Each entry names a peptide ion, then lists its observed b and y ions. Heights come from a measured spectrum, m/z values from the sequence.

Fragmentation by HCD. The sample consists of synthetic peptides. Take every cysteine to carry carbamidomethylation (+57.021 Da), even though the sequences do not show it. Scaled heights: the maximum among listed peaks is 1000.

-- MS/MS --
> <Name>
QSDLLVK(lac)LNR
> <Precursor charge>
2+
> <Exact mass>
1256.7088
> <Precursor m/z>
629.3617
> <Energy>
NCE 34
|M/Z|RA|Ion|
|:---|:---|:---|
|175.1190|450|y1|
|216.0979|102|b2|
|289.1619|138|y2|
|331.1248|121|b3|
|351.2189|25|y5(2+)|
|402.2459|212|y3|
|407.7609|23|y6(2+)|
|444.2089|64|b4|
|602.3621|702|y4|
|701.4304|1000|y5|
|814.5145|686|y6|
|927.5986|273|y7|
|1042.6255|417|y8|
|1129.6576|191|y9|

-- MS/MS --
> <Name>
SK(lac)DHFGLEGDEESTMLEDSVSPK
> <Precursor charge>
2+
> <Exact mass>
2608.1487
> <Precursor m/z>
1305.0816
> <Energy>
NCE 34
|M/Z|RA|Ion|
|:---|:---|:---|
|147.1128|258|y1|
|244.1656|1000|y2|
|288.1554|56|b2|
|331.1976|806|y3|
|403.1823|129|b3|
|430.2660|63|y4|
|517.2980|369|y5|
|540.2413|591|b4|
|632.3250|165|y6|
|687.3097|333|b5|
|708.7993|75|b12(2+)|
|744.3311|243|b6|
|761.3676|172|y7|
|857.4152|244|b7|
|874.4517|136|y8|
|986.4578|226|b8|
|1106.5398|66|y10|
|1158.5062|168|b10|
|1193.5718|64|y11|
|1287.5488|138|b11|
|1416.5914|101|b12|
|1623.7054|114|y15|
|1735.7115|67|b15|
|1752.7480|71|y16|
|1848.7957|62|b16|

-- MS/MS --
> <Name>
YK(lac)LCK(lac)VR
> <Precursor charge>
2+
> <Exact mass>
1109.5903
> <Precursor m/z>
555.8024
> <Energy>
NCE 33
|M/Z|RA|Ion|
|:---|:---|:---|
|175.1190|593|y1|
|274.1874|182|y2|
|364.1867|1000|b2|
|474.3035|405|y3|
|477.2708|201|b3|

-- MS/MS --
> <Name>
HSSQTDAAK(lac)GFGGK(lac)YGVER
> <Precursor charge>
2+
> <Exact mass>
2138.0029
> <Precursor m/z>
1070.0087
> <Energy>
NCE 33
|M/Z|RA|Ion|
|:---|:---|:---|
|175.1190|198|y1|
|225.0982|831|b2|
|304.1616|78|y2|
|312.1302|74|b3|
|440.1888|122|b4|
|460.2514|174|y4|
|541.2365|71|b5|
|623.3148|142|y5|
|656.2634|285|b6|
|727.3005|151|b7|
|798.3376|174|b8|
|823.4308|45|y6|
|880.4523|87|y7|
|937.4738|377|y8|
|998.4537|214|b9|
|1055.4752|62|b10|
|1084.5422|204|y9|
|1141.5636|1000|y10|
|1202.5437|84|b11|
|1259.5651|43|b12|
|1341.6797|521|y11|
|1412.7168|419|y12|
|1483.7540|569|y13|
|1516.7026|28|b14|
|1598.7809|280|y14|
|1679.7660|27|b15|
|1699.8286|224|y15|
|1827.8872|99|y16|
|1914.9192|320|y17|

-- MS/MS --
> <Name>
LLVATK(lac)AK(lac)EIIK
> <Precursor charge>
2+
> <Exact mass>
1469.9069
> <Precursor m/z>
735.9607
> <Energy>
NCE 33
|M/Z|RA|Ion|
|:---|:---|:---|
|147.1128|258|y1|
|227.1754|1000|b2|
|260.1969|209|y2|
|326.2438|233|b3|
|373.2809|100|y3|
|385.2445|37|b7(2+)|
|397.2809|70|b4|
|487.3000|82|y7(2+)|
|502.3235|154|y4|
|537.8239|129|y8(2+)|
|702.4396|229|y5|
|773.4767|498|y6|
|973.5928|323|y7|
|1074.6405|578|y8|
|1145.6776|766|y9|
|1244.7460|406|y10|

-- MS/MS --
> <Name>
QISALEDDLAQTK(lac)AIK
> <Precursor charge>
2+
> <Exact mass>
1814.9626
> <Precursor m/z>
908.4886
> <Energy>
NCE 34
|M/Z|RA|Ion|
|:---|:---|:---|
|147.1128|706|y1|
|242.1499|969|b2|
|329.1819|429|b3|
|331.2340|326|y3|
|400.2191|229|b4|
|531.3501|632|y4|
|632.3978|571|y5|
|760.4564|341|y6|
|831.4935|581|y7|
|944.5775|411|y8|
|1174.6313|794|y10|
|1303.6740|1000|y11|
|1416.7581|520|y12|
|1487.7952|365|y13|
|1574.8271|765|y14|

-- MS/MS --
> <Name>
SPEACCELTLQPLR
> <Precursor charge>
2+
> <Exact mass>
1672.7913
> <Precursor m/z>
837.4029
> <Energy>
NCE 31
|M/Z|RA|Ion|
|:---|:---|:---|
|175.1190|1000|y1|
|185.0921|867|b2|
|288.2030|102|y2|
|314.1347|970|b3|
|385.1718|317|b4|
|385.2558|782|y3|
|513.3143|288|y4|
|545.2025|62|b5|
|626.3984|209|y5|
|645.3207|31|y10(2+)|
|705.2331|44|b6|
|727.4461|240|y6|
|834.2757|16|b7|
|840.5302|291|y7|
|947.3597|27|b8|
|969.5728|233|y8|
|1129.6034|491|y9|
|1161.4915|15|b10|
|1289.6340|251|y10|
|1360.6711|53|y11|
|1386.6028|18|b12|
|1489.7137|18|y12|
|1499.6869|72|b13|

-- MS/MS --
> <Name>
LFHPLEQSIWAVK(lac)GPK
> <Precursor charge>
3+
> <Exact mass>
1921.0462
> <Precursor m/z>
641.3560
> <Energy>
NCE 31
|M/Z|RA|Ion|
|:---|:---|:---|
|147.1128|337|y1|
|300.6894|41|y5(2+)|
|301.1870|504|y3|
|369.2027|137|b6(2+)|
|398.2187|403|b3|
|429.2476|173|y7(2+)|
|433.2320|62|b7(2+)|
|476.7480|85|b8(2+)|
|485.7896|6|y8(2+)|
|501.3031|640|y4|
|529.3057|50|y9(2+)|
|600.3715|355|y5|
|608.3555|90|b5|
|626.3297|35|b10(2+)|
|671.4086|718|y6|
|711.3824|54|b12(2+)|
|737.3981|192|b6|
|762.9247|14|y13(2+)|
|811.4405|46|b13(2+)|
|831.4541|14|y14(2+)|
|857.4880|1000|y7|
|865.4567|129|b7|
|904.9883|14|y15(2+)|
|952.4887|253|b8|
|970.5720|115|y8|
|1057.6040|54|y9|
|1065.5728|83|b9|
|1251.6521|4|b10|
|1322.6892|7|b11|
|1524.8420|5|y13|